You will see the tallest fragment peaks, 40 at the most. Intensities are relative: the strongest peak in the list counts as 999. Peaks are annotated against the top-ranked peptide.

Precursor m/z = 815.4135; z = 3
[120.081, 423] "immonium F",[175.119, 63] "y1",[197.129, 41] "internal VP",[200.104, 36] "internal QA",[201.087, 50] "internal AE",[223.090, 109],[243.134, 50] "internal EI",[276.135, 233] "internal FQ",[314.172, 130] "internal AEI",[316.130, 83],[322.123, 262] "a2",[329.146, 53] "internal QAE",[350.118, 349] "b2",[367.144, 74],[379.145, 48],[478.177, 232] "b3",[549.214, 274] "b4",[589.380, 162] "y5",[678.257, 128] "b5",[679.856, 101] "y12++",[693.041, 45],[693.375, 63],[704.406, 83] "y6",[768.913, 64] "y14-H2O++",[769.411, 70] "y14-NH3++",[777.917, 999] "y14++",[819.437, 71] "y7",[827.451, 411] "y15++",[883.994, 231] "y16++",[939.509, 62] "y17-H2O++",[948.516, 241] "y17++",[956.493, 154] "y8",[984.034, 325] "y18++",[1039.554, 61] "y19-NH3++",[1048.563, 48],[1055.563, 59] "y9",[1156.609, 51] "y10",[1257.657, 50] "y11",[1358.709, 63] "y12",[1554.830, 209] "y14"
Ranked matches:
#1 (+42.01)-C(+57.02)FQAEIVPVTTTVHDDKGTKR - 0.99
Modifications: acetylation on the N-terminus and carbamidomethylation on C1 | Molecular formula: C105H170N30O35S | Error: +0.9 ppm | Matched intensity: 92% | Measured neutral mass: 2443.219 Da | Stretches of unproven order: C1-F2, P8-V9, K17-K20

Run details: Sampled organism(s): Homo sapiens. The technique used to fragment the peptides was HCD.